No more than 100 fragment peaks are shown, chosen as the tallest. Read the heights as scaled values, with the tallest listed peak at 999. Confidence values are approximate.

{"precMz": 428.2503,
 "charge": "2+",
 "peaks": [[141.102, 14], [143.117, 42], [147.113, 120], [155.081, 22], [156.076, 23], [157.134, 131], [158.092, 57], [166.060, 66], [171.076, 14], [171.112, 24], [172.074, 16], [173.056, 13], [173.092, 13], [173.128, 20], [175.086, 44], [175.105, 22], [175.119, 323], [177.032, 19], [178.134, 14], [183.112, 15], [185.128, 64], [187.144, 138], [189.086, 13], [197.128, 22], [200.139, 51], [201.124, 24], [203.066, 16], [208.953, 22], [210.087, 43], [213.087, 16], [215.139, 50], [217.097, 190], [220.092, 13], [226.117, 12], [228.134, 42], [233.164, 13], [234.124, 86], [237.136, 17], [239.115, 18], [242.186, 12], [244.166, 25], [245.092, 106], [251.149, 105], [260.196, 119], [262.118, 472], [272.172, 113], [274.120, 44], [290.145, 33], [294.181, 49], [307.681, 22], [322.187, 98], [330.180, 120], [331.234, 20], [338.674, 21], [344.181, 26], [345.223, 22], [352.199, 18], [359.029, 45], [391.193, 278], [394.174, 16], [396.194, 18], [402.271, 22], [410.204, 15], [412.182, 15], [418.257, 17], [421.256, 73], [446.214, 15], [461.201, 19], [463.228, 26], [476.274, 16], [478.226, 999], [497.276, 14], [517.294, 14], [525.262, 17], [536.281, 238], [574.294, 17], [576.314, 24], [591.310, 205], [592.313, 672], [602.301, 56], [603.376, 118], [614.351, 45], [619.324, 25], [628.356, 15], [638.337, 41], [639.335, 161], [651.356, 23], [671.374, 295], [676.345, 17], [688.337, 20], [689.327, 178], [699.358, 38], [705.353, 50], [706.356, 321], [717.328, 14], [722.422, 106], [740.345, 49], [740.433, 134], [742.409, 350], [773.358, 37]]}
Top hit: IAGPDAALK
P(correct): 90%
Also possible: none in contention
Modifications: none; Theoretical neutral mass: 854.4862 Da; Matched intensity: 15%; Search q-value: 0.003; Species: Homo sapiens; Cleavage: one end was not made by the enzyme; Residues the ladder does not order: none
Peaks accounted for: y8 (742.409), y7 (671.374), a2 (157.134), y1 (147.113), y2 (260.196), b2 (185.128), y6 (614.351), y6(2+) (307.681), y4 (402.271), y3 (331.234), b6 (525.262), y5 (517.294), y2-H2O (242.186)

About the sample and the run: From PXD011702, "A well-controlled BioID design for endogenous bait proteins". The sample was obtained from Homo sapiens. Sample details: strain: HCT116; material: cells; treatment: doxorubicin and biotin; dose: doxorubicin 1 µM; biotin 50 µM; time: 24 h; medium: McCoy's 5A with dialyzed FBS; extract: streptavidin enrichment of biotinylated proteins. The sample was digested using trypsin. MS instrument: Q Exactive. The peak lists were processed by MaxQuant, which moves fragments of known charge to their 1+ m/z.